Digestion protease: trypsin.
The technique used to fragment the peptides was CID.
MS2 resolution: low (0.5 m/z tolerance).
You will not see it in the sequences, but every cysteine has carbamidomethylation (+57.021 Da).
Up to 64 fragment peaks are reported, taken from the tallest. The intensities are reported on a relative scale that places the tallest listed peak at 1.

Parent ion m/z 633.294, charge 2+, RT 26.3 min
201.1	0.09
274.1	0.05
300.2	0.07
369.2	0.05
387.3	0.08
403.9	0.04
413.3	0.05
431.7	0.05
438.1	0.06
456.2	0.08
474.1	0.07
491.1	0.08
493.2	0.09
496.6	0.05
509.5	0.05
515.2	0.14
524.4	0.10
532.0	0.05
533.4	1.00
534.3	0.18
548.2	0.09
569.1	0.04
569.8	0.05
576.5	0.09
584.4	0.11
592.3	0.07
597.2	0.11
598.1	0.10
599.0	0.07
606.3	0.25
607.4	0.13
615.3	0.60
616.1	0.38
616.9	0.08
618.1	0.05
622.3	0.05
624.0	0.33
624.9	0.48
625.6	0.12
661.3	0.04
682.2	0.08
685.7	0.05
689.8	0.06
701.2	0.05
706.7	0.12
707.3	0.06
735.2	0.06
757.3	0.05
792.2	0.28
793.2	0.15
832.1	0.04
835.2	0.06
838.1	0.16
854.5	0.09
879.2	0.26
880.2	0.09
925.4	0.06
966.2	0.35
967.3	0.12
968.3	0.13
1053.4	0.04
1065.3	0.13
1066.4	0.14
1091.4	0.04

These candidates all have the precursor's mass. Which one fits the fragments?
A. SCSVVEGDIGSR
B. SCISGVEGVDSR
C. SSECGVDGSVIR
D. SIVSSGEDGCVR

D (SIVSSGEDGCVR). Matching the b and y ions to the spectrum gives 4 for A, 3 for B, 6 for C and 15 for D.

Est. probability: 0.99
Fragment annotation: 533.4 y10++; 966.2 y9; 624.0 precursor-H2O++; 792.2 y7; 879.2 y8; 606.3 y5; 793.2 y7 M+1; 1065.3 y10; 607.4 y5 M+1; 967.3 y9 M+1; 880.2 y8 M+1; 201.1 b2; 491.1 y4; 456.2 b5-H2O; 300.2 b3; 735.2 y6; 757.3 b8-H2O; 369.2 b4-H2O; 274.1 y2; 832.1 b9; 1091.4 b11